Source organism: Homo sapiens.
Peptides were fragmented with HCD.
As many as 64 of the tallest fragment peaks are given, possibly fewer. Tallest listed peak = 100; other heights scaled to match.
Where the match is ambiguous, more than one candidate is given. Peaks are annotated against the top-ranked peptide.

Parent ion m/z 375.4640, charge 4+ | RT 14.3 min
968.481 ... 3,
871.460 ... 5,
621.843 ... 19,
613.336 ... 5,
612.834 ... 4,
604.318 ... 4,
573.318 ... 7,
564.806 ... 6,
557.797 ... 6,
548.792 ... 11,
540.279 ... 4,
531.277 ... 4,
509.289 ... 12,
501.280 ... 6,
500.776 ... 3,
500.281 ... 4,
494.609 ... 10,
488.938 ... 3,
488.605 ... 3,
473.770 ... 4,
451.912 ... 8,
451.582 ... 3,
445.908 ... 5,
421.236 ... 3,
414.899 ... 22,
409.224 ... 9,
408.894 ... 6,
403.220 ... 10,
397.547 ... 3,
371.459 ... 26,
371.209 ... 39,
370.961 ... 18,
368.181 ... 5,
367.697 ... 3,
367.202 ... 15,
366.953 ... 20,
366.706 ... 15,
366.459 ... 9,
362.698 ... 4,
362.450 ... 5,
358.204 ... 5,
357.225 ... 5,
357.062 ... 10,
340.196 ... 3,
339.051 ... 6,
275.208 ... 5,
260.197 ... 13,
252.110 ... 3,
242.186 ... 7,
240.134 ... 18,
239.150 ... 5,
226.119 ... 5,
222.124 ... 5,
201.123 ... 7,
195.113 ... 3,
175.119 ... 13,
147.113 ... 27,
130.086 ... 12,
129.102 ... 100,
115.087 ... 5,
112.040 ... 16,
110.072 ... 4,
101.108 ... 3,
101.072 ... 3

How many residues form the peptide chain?
The peptide is 12 residues long.

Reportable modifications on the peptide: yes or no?
No modifications to list.

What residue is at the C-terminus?
K = lysine.

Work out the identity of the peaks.
y1+	147.113
y2+	275.208
y7++	473.770
y8++	509.289
y9++	573.318
y10++	621.843
y10+++	414.899
b11+++	451.582
y1-H2O+	129.102
y1-NH3+	130.086
y8-H2O++	500.281
y8-NH3++	500.776
y9-NH3++	564.806
y10-H2O++	612.834
y10-NH3++	613.336
b2-H2O+	239.150
b2-NH3+	240.134
a1+	101.072
precursor-H2O++++	370.961
precursor-NH3++++	371.209
imm(K)	101.108
precursor-NH3++++ 13C	371.459

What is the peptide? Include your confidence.
QKPQAERKEEKK
Reliability: very strong
Other contenders: nothing close

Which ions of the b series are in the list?
b11.

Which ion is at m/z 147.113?
m/z 147.113 is identified as y1+, representing the last residue (K), charge 1+.